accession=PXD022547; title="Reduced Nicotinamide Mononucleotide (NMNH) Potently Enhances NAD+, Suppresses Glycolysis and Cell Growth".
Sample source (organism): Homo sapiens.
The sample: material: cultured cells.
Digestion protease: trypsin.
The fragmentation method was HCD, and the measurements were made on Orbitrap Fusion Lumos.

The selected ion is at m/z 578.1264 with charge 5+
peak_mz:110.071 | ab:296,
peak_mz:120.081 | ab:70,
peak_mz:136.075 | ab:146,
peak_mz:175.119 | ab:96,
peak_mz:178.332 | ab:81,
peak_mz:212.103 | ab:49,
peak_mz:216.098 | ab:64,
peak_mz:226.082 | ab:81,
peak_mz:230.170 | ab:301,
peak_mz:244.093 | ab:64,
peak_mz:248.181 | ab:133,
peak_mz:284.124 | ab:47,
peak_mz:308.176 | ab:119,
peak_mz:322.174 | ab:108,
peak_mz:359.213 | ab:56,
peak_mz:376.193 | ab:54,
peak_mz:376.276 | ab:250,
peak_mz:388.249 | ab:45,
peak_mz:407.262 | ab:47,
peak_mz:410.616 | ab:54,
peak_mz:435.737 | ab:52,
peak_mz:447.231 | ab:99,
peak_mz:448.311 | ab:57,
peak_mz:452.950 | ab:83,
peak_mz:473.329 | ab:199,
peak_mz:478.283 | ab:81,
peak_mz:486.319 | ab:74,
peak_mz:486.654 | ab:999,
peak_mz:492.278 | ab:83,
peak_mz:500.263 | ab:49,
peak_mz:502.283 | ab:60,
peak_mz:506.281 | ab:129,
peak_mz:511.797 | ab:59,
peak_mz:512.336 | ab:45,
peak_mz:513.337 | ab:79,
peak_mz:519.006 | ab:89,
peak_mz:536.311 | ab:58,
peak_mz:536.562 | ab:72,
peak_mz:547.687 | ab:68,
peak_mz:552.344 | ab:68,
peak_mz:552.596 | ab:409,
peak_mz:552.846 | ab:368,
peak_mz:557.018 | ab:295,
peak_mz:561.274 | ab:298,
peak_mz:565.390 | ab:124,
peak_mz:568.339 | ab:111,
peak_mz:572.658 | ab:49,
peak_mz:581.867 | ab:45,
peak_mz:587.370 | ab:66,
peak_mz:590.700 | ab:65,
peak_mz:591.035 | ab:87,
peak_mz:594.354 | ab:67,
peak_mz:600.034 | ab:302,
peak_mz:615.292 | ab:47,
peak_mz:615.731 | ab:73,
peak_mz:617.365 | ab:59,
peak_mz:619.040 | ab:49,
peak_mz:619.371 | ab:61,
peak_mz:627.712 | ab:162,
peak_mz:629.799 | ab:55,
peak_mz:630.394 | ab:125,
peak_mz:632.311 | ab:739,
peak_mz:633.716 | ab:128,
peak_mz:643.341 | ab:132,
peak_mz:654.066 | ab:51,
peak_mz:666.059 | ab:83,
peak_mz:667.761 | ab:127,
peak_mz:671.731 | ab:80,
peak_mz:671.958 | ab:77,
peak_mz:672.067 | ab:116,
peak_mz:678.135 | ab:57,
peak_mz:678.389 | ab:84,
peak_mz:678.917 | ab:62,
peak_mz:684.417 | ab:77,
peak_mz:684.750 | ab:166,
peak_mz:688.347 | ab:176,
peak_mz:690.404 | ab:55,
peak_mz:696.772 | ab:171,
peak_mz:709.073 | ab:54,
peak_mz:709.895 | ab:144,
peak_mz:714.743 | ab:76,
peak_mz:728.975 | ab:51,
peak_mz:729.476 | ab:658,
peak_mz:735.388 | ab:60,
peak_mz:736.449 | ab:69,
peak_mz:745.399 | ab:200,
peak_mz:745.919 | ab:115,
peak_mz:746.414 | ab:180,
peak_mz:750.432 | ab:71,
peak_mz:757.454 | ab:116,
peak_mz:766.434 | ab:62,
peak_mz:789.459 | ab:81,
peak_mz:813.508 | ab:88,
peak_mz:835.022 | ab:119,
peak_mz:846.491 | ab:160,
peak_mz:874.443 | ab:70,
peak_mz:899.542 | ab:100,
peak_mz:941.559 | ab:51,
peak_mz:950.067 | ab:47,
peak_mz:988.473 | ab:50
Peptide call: [TMT6plex]-K[TMT6plex]K[TMT6plex]VWLDPNETNEIANANSR
Match confidence: 99%
Formula: C118[13C]12H211N32[15N]3O38; Calculated monoisotopic mass: 2885.5968 Da; Backbone bonds with an ion: 14 of 18; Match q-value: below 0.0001; Neutral mass: 2885.596 Da
Explained peaks: y1 175.119; tag ion 230.170; y3 376.193; b4^3+ 410.616; y4 447.231; b5^3+ 448.311; b6^3+ 486.654; b7^3+ 519.006; b8^3+ 557.018; y5 561.274; b9^3+ 600.034; y6 632.311; b10^3+ 633.716; b11^3+ 671.731; b5^2+ 671.958; b11^3+ isotope 672.067; b12^3+ 714.743; b6^2+ 729.476; y7 745.399; b8^2+ 835.022; y8 874.443; b9^2+ 899.542; b10-17^2+ 941.559; b10^2+ 950.067; y9 988.473